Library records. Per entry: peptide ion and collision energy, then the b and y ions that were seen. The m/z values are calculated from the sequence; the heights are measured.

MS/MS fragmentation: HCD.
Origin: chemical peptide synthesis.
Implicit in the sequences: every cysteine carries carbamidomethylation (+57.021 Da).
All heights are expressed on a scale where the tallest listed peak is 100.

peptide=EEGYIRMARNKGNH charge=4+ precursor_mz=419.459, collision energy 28
472.914(100) y12+++
399.552(41) y10+++
156.077(35) y1
453.907(12) y11+++
515.928(11) y13+++
361.858(9) y9+++
464.233(5) y8++
398.712(3) y7++
598.825(2) y10++

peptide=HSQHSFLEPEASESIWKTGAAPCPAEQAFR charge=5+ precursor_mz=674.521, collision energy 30
818.416(100) y7
966.443(32) b8
650.326(25) y5
409.711(21) y7++
483.725(18) b8++
721.363(16) y6
632.291(13) b11++
521.283(11) y4
837.400(11) b7
783.845(10) b14++
538.253(10) y9++
1147.545(9) b21++
596.773(8) b10++
419.204(8) b7++
740.329(4) b13++
175.119(4) y1
532.251(4) b9++
978.446(4) y8
675.807(3) b12++
393.224(3) y3
322.187(3) y2
840.387(3) b15++
724.316(3) b6
933.426(3) b16++
490.216(3) b4
289.128(3) b5++
489.727(2) y8++

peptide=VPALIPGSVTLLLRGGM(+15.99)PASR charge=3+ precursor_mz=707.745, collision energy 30
814.451(100) y16++
381.250(16) b4
870.993(13) y17++
494.334(12) b5
963.054(9) y19++
927.535(8) y18++
268.166(7) b3
197.128(5) b2
765.925(5) y15++
1011.580(2) y20++
175.119(2) y1
737.414(1) y14++

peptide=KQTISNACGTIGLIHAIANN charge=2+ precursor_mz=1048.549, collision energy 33
797.922(100) b15++
833.441(92) b16++
639.321(81) y6
257.161(30) b2
471.293(30) b4
922.510(28) y9
889.983(27) b17++
1457.778(26) b14
1231.610(25) b12
133.061(25) y1
358.208(24) b3
1174.589(21) b11
318.141(20) y3
743.405(20) b7
1344.694(17) b13
616.309(17) b12++
247.104(16) y2

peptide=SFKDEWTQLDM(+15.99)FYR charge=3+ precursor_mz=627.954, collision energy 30
747.313(100) y5
860.397(69) y6
793.352(35) b6
632.286(31) y4
485.251(27) y3
988.456(23) y7
175.119(22) y1
607.272(19) b5
1022.458(15) b8
894.399(15) b7
235.108(11) b2
338.182(11) y2
430.702(9) y6++
478.230(9) b4
824.377(5) y12++
374.160(4) y5++
1089.503(4) y8
447.703(3) b7++
511.733(2) b8++

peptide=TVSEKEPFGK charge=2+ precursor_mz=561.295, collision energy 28
921.468(100) y8
461.237(78) y8++
201.123(52) b2
448.255(24) y4
510.772(19) y9++
147.113(16) y1
705.393(14) y6
204.134(14) y2
674.336(11) b6
834.436(10) y7
577.298(9) y5
288.155(5) b3
918.457(5) b8
417.198(3) b4
545.293(2) b5
351.203(2) y3
353.200(2) y6++